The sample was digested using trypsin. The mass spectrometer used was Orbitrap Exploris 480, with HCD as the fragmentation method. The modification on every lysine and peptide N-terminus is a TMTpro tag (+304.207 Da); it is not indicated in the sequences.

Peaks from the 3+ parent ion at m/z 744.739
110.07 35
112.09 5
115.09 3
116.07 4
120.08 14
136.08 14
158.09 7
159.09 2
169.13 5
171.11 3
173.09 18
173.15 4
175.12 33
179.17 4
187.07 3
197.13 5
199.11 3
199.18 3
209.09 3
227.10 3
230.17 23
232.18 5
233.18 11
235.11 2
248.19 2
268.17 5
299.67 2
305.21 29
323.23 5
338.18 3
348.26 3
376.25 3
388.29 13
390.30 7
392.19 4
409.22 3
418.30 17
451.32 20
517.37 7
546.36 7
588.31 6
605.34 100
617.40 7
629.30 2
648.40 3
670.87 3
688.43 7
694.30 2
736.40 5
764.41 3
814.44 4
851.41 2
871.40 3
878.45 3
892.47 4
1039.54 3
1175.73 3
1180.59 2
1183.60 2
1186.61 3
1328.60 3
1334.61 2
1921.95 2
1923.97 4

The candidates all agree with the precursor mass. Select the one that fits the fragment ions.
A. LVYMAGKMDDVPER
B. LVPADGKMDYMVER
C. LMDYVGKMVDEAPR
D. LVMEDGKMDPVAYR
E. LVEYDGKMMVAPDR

LVMEDGKMDPVAYR, choice D.

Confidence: very high
What each peak is: 112.09 -> immonium R-NH3; 136.08 -> immonium Y; 158.09 -> y(1)-NH3; 169.13 -> int PV-CO; 171.11 -> int VA; 175.12 -> y(1); 197.13 -> int PV; 235.11 -> int AY; 268.17 -> int PVA; 305.21 -> tag ion; 338.18 -> y(2); 390.30 -> a(1); 392.19 -> y(3)-NH3; 409.22 -> y(3); 418.30 -> b(1); 517.37 -> b(2); 588.31 -> y(5)-NH3; 605.34 -> y(5); 648.40 -> b(3); 670.87 -> y(9) 2+; 736.40 -> int DGKM; 814.44 -> b(9) 2+; 851.41 -> y(7); 892.47 -> b(5)